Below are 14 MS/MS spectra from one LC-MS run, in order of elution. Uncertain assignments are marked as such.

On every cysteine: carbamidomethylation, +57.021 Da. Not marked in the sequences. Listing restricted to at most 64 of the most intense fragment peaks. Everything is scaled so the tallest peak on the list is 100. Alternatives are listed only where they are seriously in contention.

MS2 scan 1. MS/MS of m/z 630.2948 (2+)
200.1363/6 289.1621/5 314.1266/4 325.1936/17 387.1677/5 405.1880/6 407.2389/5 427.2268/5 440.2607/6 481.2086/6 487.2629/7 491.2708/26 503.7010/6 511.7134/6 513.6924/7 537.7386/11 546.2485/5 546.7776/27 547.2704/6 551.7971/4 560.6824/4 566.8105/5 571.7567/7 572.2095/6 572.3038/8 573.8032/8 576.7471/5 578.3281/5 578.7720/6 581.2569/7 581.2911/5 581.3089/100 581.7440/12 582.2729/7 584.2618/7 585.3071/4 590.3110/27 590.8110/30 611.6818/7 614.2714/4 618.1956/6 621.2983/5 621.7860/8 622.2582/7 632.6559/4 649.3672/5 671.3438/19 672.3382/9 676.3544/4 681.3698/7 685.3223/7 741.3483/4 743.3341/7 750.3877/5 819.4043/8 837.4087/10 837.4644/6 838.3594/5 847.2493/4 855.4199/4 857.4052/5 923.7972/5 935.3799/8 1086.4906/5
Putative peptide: PARPS[Phospho]PSPTGGR
ID confidence: 0.98
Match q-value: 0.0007
Annotation: 289.1621 is y3, 487.2629 is y5, 671.3438 is y7, 838.3594 is y8, 935.3799 is y9, 546.2485 is y10++, 325.1936 is b3, 387.1677 is b7++, 837.4087 is y9-H3PO4, 537.7386 is y10-NH3++, 491.2708 is b5-H3PO4, 572.2095 is b5-NH3, 581.3089 is p-H3PO4++, 621.2983 is p-H2O++, 621.7860 is p-NH3++

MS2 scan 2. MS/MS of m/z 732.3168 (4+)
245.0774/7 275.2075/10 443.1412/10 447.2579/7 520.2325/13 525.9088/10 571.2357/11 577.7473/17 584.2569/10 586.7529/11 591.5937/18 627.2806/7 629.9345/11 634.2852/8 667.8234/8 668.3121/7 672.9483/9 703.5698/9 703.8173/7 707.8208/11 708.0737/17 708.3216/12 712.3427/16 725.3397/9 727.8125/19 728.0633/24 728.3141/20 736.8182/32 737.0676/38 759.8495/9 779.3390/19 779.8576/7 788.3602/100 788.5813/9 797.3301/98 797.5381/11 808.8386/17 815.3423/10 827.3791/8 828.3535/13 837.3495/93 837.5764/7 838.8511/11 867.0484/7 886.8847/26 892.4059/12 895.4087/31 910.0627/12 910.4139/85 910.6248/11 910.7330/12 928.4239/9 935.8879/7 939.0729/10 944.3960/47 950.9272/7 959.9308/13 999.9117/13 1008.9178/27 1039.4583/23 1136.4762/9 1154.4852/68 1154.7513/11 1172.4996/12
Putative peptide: not identified

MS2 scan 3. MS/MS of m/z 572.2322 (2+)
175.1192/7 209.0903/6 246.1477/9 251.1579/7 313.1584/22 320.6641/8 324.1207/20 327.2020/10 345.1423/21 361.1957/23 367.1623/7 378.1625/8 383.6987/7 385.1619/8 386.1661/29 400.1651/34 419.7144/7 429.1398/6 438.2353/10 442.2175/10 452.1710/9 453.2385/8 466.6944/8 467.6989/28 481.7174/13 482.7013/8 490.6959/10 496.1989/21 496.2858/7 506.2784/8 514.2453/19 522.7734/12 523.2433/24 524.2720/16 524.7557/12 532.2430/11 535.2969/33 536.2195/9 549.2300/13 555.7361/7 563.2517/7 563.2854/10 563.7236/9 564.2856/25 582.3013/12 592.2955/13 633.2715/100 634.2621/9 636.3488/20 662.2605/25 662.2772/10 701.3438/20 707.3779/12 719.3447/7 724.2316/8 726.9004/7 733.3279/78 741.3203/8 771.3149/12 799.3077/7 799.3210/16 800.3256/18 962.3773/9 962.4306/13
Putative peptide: RSS[Phospho]PPGHYY
ID confidence: 0.80
Next best: RS[Phospho]SPPGHYY (0.15)
Annotation (first sequence): 345.1423 is y2, 733.3279 is y6, 367.1623 is y6++, 662.2605 is b6, 799.3210 is b7, 400.1651 is b7++, 962.3773 is b8, 313.1584 is b3-H3PO4, 564.2856 is b6-H3PO4, 701.3438 is b7-H3PO4, 634.2621 is a6, 523.2433 is p-H3PO4++, 563.7236 is p-NH3++

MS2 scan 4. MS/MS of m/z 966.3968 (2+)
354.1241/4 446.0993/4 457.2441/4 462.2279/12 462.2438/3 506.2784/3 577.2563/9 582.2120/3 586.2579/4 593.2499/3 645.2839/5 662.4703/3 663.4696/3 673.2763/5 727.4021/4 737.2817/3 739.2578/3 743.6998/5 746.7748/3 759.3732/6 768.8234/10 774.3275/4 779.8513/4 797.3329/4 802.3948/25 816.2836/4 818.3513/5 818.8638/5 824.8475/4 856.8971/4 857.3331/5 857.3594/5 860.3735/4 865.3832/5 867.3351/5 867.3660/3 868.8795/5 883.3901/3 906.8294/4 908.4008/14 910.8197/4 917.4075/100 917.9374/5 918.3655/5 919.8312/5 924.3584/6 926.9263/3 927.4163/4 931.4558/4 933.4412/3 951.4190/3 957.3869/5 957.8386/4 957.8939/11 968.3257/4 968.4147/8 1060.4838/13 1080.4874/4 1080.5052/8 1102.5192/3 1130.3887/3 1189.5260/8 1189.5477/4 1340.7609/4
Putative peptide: PTVYS[Phospho]DEEEPKDESAR
ID confidence: 0.85
Annotation: 462.2279 is y4, 577.2563 is y5, 802.3948 is y7, 931.4558 is y8, 1060.4838 is y9, 1189.5260 is y10, 867.3351 is y14++, 1130.3887 is b9, 586.2579 is y10-H2O++, 768.8234 is y13-H3PO4++, 818.3513 is y14-H3PO4++, 868.8795 is y15-H3PO4++, 645.2839 is b6-H3PO4, 774.3275 is b7-H3PO4, 917.4075 is p-H3PO4++, 957.3869 is p-H2O++, 957.8939 is p-NH3++

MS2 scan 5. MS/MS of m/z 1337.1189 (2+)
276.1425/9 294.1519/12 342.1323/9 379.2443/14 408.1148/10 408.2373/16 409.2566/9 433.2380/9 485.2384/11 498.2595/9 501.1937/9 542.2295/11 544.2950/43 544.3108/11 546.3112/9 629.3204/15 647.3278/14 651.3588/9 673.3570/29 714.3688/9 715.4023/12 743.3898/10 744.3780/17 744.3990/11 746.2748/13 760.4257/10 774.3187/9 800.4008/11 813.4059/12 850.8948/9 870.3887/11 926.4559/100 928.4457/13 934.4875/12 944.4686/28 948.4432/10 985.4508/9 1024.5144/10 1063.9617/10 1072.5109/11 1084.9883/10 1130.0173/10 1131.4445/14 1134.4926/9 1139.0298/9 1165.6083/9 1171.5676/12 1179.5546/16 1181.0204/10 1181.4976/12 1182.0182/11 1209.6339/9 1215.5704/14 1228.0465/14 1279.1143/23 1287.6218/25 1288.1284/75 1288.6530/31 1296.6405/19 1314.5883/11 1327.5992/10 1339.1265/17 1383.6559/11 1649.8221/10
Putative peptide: GVHIHQAGGSPPASSTSS[Phospho]SSLTNDVAK selected as M+1
ID confidence: 0.45
Next best: GVHIHQAGGSPPASSTS[Phospho]SSSLTNDVAK selected as M+1 (0.20); GVHIHQAGGSPPASST[Phospho]SSSSLTNDVAK selected as M+1 (0.15); GVHIHQAGGSPPASS[Phospho]TSSSSLTNDVAK selected as M+1 (0.05)
Annotation (first sequence): 647.3278 is y6, 760.4257 is y7, 934.4875 is y9, 294.1519 is b3, 544.2950 is b5, 743.3898 is b7, 800.4008 is b8, 944.4686 is b10, 1209.6339 is b13, 1296.6405 is b14, 1383.6559 is b15, 1063.9617 is b22++, 1228.0465 is b25++, 629.3204 is y6-H2O, 1181.0204 is y24-H2O++, 276.1425 is b3-H2O, 926.4559 is b10-H2O, 1024.5144 is b11-NH3, 1287.6218 is p-H3PO4++, 1327.5992 is p-H2O++, 744.3990 is b7 isotope, 1288.1284 is p-H3PO4++ isotope

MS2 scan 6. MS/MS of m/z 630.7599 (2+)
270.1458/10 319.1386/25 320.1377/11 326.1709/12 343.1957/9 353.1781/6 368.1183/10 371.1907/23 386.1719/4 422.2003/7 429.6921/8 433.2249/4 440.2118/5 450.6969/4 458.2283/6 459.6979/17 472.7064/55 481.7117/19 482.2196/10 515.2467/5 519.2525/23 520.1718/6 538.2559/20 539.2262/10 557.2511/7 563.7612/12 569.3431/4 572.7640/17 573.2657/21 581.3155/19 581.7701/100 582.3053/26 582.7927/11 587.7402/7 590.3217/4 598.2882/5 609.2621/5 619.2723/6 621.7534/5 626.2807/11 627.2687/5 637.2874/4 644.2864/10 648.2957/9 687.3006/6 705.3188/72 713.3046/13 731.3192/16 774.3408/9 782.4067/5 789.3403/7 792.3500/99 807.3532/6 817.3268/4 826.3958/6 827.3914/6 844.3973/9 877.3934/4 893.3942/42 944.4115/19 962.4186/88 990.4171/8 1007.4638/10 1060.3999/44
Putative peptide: SLS[Phospho]TSGESLYH
ID confidence: 0.99
Annotation: 319.1386 is y2, 519.2525 is y4, 648.2957 is y5, 705.3188 is y6, 792.3500 is y7, 893.3942 is y8, 1060.3999 is y9, 368.1183 is b3, 687.3006 is y6-H2O, 774.3408 is y7-H2O, 962.4186 is y9-H3PO4, 481.7117 is y9-H3PO4++, 538.2559 is y10-H3PO4++, 270.1458 is b3-H3PO4, 371.1907 is b4-H3PO4, 458.2283 is b5-H3PO4, 515.2467 is b6-H3PO4, 644.2864 is b7-H3PO4, 731.3192 is b8-H3PO4, 844.3973 is b9-H3PO4, 1007.4638 is b10-H3PO4, 581.7701 is p-H3PO4++, 621.7534 is p-H2O++

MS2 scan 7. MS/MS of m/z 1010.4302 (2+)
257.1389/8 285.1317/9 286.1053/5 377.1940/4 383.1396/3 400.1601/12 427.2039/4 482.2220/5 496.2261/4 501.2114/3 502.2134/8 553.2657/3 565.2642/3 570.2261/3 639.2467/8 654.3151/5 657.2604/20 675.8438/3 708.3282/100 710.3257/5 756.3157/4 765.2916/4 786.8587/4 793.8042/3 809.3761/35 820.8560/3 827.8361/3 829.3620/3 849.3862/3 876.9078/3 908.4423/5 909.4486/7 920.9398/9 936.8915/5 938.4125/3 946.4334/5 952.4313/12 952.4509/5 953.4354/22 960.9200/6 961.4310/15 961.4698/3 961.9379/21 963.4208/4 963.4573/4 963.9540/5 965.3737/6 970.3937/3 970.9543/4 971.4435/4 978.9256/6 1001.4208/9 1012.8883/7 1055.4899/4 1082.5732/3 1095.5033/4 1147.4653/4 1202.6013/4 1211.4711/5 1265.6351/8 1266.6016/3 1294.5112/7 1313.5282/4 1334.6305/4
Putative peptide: FHDTSS[Phospho]PLM[Oxidation]VTPPSAEAH
ID confidence: 0.80
Next best: FHDTS[Phospho]SPLM[Oxidation]VTPPSAEAH (0.20)
Annotation (first sequence): 708.3282 is y7, 809.3761 is y8, 908.4423 is y9, 1055.4899 is y10, 936.8915 is y17++, 285.1317 is b2, 400.1601 is b3, 501.2114 is b4, 965.3737 is b8, 1211.4711 is b10, 1334.6305 is y13-H3PO4, 570.2261 is b5-H2O, 657.2604 is b6-H3PO4, 1294.5112 is b11-H2O, 257.1389 is a2, 961.4310 is p-H3PO4++, 1001.4208 is p-H2O++, 482.2220 is int(PPSAE), 961.9379 is p-H3PO4++ isotope

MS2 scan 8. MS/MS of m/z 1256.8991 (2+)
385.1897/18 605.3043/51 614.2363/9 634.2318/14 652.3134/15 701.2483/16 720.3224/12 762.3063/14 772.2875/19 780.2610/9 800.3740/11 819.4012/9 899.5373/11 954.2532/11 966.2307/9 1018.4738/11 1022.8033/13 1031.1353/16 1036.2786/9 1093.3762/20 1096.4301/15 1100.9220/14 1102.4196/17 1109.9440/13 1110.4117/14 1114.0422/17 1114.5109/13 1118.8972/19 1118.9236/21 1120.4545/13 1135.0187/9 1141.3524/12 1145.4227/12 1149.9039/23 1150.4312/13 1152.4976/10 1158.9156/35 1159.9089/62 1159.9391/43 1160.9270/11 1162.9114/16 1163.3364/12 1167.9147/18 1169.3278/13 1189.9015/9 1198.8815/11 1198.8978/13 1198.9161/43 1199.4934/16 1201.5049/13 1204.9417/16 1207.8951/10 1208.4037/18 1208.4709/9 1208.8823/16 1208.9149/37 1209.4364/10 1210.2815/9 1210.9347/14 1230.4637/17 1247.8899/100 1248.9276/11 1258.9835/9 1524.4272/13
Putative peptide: EEGRCS[Phospho]S[Phospho]SDDDT[Phospho]DVDMEGLR
ID confidence: 0.20
Next best: EEGRCSS[Phospho]S[Phospho]DDDT[Phospho]DVDMEGLR (0.20); EEGRCS[Phospho]SS[Phospho]DDDT[Phospho]DVDMEGLR (0.20)
Annotation (first sequence): 605.3043 is y5, 720.3224 is y6, 819.4012 is y7, 1230.4637 is y10, 966.2307 is b7, 614.2363 is b5-H2O, 1207.8951 is p-H3PO4++, 1247.8899 is p-H2O++, 1208.4037 is p-H3PO4++ isotope, 1208.9149 is p-H3PO4++ 2nd isotope

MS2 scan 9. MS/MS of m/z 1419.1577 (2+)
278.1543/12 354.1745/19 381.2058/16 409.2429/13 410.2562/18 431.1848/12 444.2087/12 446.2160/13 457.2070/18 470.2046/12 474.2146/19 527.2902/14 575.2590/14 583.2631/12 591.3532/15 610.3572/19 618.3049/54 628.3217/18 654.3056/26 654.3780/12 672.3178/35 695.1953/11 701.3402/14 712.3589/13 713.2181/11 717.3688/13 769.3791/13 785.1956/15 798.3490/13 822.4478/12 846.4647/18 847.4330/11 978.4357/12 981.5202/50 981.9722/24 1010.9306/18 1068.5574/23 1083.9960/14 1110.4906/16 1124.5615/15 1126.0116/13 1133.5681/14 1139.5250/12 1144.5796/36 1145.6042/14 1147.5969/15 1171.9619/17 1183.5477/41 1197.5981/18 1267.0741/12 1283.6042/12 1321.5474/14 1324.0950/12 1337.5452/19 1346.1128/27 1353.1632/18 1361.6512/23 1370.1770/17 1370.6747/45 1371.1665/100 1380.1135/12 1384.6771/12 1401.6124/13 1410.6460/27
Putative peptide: PSSTTPTPLVSETGGNS[Phospho]PSDKVDNELK
ID confidence: 0.95
Annotation: 618.3049 is y5, 717.3688 is y6, 1144.5796 is y10, 978.4357 is y18++, 1283.6042 is y24++, 474.2146 is b5, 672.3178 is b7, 769.3791 is b8, 981.5202 is b10, 1068.5574 is b11, 1197.5981 is b12, 1110.4906 is b22++, 1346.1128 is b26++, 1384.6771 is y13-H3PO4, 1133.5681 is y22-H3PO4++, 1361.6512 is y26-H2O++, 654.3056 is b7-H2O, 1370.1770 is p-H3PO4++, 1410.6460 is p-NH3++, 409.2429 is int(PTPL), 1370.6747 is p-H3PO4++ isotope, 1371.1665 is p-H3PO4++ 2nd isotope

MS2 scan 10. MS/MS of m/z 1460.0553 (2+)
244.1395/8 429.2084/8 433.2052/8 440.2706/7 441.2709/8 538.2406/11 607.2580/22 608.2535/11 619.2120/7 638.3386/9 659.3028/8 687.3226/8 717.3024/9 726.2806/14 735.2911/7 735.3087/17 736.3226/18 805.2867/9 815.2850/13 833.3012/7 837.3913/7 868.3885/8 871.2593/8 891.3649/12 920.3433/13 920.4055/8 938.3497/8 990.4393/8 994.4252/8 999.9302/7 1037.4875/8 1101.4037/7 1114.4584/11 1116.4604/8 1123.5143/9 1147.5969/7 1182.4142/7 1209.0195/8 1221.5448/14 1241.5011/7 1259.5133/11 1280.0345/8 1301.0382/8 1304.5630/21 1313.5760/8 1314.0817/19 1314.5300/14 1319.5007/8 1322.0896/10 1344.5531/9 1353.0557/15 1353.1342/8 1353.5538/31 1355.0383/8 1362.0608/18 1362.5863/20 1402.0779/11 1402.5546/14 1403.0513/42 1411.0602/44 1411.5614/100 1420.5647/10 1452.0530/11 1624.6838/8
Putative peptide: S[Phospho]RTLS[Phospho]QSS[Phospho]ESGTLSSGPPGHTMEVSC
ID confidence: 0.45
Annotation: 726.2806 is y6, 1114.4584 is y10, 538.2406 is b4, 833.3012 is b6, 920.3433 is b7, 1182.4142 is y22-H2O++, 607.2580 is b5-H3PO4, 735.3087 is b6-H3PO4, 815.2850 is b6-H2O, 1411.0602 is p-H3PO4++, 1411.5614 is p-H3PO4++ isotope

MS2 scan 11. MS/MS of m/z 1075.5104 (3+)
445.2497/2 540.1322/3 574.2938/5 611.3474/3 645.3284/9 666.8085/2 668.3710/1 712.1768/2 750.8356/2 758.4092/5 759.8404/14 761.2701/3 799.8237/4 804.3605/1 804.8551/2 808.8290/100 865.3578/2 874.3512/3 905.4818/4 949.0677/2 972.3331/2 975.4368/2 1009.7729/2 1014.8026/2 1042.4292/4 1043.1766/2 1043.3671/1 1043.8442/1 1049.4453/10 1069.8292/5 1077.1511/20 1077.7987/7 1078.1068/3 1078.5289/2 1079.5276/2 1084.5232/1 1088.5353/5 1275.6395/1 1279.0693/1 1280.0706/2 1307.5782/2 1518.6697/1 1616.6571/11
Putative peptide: IAAQNLGPASGHGTPASSPSSSSLPSPMS[Phospho]PTPR
ID confidence: 0.45
Next best: IAAQNLGPASGHGTPASSPSSSSLPSPMSPT[Phospho]PR (0.15)
Annotation (first sequence): 865.3578 is y7, 1049.4453 is y9, 804.3605 is y15++, 975.4368 is y19++, 1279.0693 is y26++, 1307.5782 is y27++, 611.3474 is b6, 668.3710 is b7, 1275.6395 is b14, 1088.5353 is b24++, 905.4818 is b10-H2O, 1079.5276 is b24-H2O++, 1069.8292 is p-NH3+++, 804.8551 is y15++ isotope

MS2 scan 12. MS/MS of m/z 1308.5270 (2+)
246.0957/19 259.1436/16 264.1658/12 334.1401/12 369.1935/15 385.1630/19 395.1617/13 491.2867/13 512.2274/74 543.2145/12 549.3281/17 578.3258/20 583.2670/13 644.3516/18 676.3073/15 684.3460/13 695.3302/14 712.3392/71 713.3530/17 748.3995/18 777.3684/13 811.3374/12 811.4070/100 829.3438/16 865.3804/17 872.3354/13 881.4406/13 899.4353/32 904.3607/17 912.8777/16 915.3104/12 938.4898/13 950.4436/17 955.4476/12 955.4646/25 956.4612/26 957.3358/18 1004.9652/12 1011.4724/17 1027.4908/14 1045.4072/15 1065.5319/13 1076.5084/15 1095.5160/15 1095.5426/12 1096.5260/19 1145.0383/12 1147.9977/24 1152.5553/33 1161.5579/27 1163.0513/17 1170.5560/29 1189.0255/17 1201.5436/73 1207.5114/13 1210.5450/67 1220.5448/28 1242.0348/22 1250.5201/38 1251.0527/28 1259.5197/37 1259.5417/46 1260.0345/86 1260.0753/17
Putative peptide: HGSMVSLVSGAS[Phospho]GYS[Phospho]ATSTS[Phospho]SFKK
ID confidence: 0.15
Next best: HGSMVSLVSGASGYS[Phospho]AT[Phospho]STSS[Phospho]FKK (0.10); HGSMVSLVSGASGYS[Phospho]ATST[Phospho]S[Phospho]SFKK (0.10); HGSMVSLVSGASGYS[Phospho]ATS[Phospho]TS[Phospho]SFKK (0.05)
Annotation (first sequence): 676.3073 is y5, 777.3684 is y6, 512.2274 is b5, 712.3392 is b7, 811.4070 is b8, 955.4646 is b10, 1250.5201 is b13, 578.3258 is y5-H3PO4, 938.4898 is y9-H3PO4, 1095.5160 is b12-H3PO4, 1152.5553 is b13-H3PO4, 684.3460 is a7, 1259.5417 is p-H3PO4++, 956.4612 is b10 isotope, 1096.5260 is b12-H3PO4 isotope, 1260.0345 is p-H3PO4++ isotope

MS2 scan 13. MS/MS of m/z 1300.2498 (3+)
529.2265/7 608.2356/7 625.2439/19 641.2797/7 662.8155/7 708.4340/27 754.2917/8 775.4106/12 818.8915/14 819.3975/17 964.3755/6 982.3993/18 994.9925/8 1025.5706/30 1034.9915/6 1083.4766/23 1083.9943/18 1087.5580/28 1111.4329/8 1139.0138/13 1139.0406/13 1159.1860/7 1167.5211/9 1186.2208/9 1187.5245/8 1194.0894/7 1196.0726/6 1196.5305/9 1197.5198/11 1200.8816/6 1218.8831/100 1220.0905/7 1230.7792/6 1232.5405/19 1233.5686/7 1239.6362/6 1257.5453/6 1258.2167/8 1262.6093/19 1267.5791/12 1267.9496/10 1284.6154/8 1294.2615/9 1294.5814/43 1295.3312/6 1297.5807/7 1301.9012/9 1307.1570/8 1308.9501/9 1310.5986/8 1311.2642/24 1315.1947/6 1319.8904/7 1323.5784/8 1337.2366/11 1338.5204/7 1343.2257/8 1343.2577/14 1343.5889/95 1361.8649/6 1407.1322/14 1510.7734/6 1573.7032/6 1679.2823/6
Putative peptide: EDPPGEEDLPGEEDLPGEEDLPEVKPKS[Phospho]EEEGSLK
ID confidence: 0.35
Next best: EDPPGEEDLPGEEDLPGEEDLPEVKPKSEEEGS[Phospho]LK (0.25)
Annotation (first sequence): 818.8915 is y14++, 1139.0406 is y20++, 1218.8831 is y33+++, 625.2439 is b6, 754.2917 is b7, 982.3993 is b9, 1407.1322 is b26++, 964.3755 is b9-H2O, 1267.5791 is p-H3PO4+++, 1294.2615 is p-H2O+++, 1294.5814 is p-NH3+++, 819.3975 is y14++ isotope

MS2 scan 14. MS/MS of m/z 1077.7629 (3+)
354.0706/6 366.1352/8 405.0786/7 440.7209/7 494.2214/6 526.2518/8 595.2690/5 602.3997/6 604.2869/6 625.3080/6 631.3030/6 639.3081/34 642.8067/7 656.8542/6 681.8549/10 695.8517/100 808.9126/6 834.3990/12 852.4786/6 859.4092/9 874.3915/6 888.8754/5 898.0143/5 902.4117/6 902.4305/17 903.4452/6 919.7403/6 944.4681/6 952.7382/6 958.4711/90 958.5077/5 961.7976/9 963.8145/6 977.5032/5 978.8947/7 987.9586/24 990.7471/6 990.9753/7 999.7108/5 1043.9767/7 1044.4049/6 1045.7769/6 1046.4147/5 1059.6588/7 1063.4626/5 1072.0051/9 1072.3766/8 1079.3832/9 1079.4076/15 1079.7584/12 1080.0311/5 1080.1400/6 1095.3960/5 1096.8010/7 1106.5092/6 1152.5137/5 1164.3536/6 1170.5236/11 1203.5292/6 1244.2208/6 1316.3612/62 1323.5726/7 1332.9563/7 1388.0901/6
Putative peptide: MLPHAPGVQM[Oxidation]QAIPEDAIPEES[Phospho]GDEDEDD
ID confidence: 0.30
Next best: M[Oxidation]LPHAPGVQMQAIPEDAIPEES[Phospho]GDEDEDD (0.25)
Annotation (first sequence): 1316.3612 is y11, 639.3081 is b12++, 695.8517 is b13++, 958.4711 is b18++, 595.2690 is b11-NH3++, 354.0706 is int(ES[Phospho]G), 526.2518 is int(PEDAI)

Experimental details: Organism: Homo sapiens. Proteogenomic study of adenocarcinoma of the esophagogastric junction (AEG), profiling the proteome and phosphoproteome of tumor tissues and paired normal adjacent tissues from 103 untreated patients. Tumor versus normal differences and proteomic subtypes of tumors were examined. Tissue ground in liquid nitrogen, Triton X-100 lysis, TCA precipitation, trypsin digestion; IMAC phosphopeptide enrichment for phosphoproteome; nanoElute nanoLC on 25 cm C18 column, timsTOF Pro in PASEF mode. Proteins were proteolysed with trypsin.